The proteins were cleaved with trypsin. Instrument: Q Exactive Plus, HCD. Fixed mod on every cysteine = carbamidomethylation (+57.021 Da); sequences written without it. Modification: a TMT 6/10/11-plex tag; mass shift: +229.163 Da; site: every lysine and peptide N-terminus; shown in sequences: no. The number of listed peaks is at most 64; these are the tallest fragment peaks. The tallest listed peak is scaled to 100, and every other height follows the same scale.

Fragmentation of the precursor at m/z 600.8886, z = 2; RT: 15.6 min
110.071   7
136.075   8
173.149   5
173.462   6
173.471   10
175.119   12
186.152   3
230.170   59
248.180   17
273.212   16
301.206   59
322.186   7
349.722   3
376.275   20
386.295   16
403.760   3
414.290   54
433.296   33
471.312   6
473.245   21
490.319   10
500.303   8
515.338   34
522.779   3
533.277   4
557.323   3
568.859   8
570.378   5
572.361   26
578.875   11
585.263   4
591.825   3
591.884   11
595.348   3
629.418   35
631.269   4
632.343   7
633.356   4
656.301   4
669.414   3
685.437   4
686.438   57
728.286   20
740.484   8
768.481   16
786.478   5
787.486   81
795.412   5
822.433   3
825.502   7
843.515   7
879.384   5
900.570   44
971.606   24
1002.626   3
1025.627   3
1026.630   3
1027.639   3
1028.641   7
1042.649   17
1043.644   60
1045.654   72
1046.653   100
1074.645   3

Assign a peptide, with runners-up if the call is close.
AITGPVGK
Certainty: 99%

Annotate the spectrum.
ion	m/z
tag ion	230.170
a1	273.212
b1	301.206
y1	376.275
a2	386.295
b2	414.290
y2	433.296
b3	515.338
b4	572.361
prec-H2O(2+)	591.884
y4	629.418
b5	669.414
y5	686.438
a6	740.484
b6	768.481
y6	787.486
b7	825.502
y7	900.570

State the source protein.
60S ribosomal protein l23-like protein (CTHT_0074440, G0SI44, Chaetomium thermophilum), residues 115 to 122.